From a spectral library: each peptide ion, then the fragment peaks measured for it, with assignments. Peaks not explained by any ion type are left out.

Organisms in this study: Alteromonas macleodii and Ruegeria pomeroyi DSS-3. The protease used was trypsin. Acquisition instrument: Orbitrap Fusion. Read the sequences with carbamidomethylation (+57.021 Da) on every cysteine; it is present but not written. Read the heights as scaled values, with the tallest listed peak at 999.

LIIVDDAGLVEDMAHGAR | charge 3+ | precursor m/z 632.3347
199.180 | 999 a2
227.175 | 764 b2
175.118 | 510 y1
886.378 | 394 y8
985.447 | 386 y9
1155.558 | 205 y11
642.315 | 166 y6
757.332 | 161 y7
440.233 | 91 y4
303.176 | 85 y3
242.150 | 79 int. AGL
359.119 | 77 int. DDAG
493.227 | 72 y9++
739.337 | 70 y7-H2O
244.092 | 69 int. DAG
302.098 | 68 int. DDA
Certainty: 90%

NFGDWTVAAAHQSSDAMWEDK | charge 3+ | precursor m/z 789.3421
234.123 | 999 a2
159.091 | 344 immonium W
262.117 | 220 b2
262.140 | 202 y2
577.261 | 187 y4
1068.425 | 172 y9
1333.546 | 165 y11
874.389 | 142 y16++ 13C
779.336 | 117 y6
774.329 | 114 y14++ 13C
373.171 | 112 y3-H2O
873.892 | 111 y16++
1052.949 | 111 b19++
1196.491 | 108 y10
1547.670 | 107 y14 13C
391.181 | 105 y3
1546.656 | 97 y14
1404.588 | 96 y12
667.275 | 95 y11++
773.833 | 87 y14++
823.359 | 83 y15++
245.093 | 81 b2-NH3
1179.455 | 79 y10-NH3
320.122 | 77 int. FGD
1475.620 | 72 y13
302.113 | 71 b3-NH3
708.296 | 70 y5
966.929 | 67 y17++
201.123 | 65 int. TV
434.167 | 63 b4
460.180 | 54 int. GDWT
981.393 | 50 y8
Certainty: 99%

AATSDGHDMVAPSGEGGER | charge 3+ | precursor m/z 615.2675
788.353 | 999 y8
691.302 | 662 y7
394.681 | 539 y8++
604.267 | 364 y6
418.205 | 306 y4
886.329 | 261 b9
985.407 | 237 b10
175.119 | 226 y1
369.145 | 213 b8-H2O++
859.384 | 198 y9
1056.447 | 159 b11
755.298 | 132 b8
958.459 | 72 y10
157.098 | 68 int. PS-CO
185.092 | 67 int. PS
547.248 | 66 y5
770.350 | 62 y8-H2O
434.671 | 58 b9-H2O++
957.405 | 51 a10
640.269 | 51 b7
737.285 | 50 b8-H2O
310.115 | 45 int. DGH
244.092 | 42 int. GEG
244.130 | 37 b3
Certainty: 99%

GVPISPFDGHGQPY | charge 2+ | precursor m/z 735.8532
279.133 | 999 y2
298.175 | 485 int. PIS
1104.472 | 485 y10
1017.439 | 436 y9
254.149 | 148 b3
554.234 | 107 int. PFDGH
1087.453 | 90 y10-NH3
1086.462 | 80 y10-H2O
641.267 | 77 y6-NH3
380.166 | 74 int. GHGQ
1000.420 | 74 y9-NH3
657.807 | 72 y12++
157.097 | 67 b2
426.269 | 65 a5
1217.548 | 63 y11
611.252 | 55 int. PFDGHG
1314.612 | 51 y12
280.165 | 50 int. PIS-H2O
999.430 | 48 y9-H2O
773.320 | 46 y7
920.386 | 45 y8
509.224 | 44 y9++
323.144 | 44 int. HGQ
1192.580 | 43 b12
601.272 | 38 y5
447.188 | 37 y4-NH3
657.325 | 34 int. PISPFD
454.268 | 32 b5
389.180 | 30 y3-H2O
552.740 | 28 y10++
360.154 | 27 int. PFD
648.803 | 23 y12-H2O++
Certainty: 99%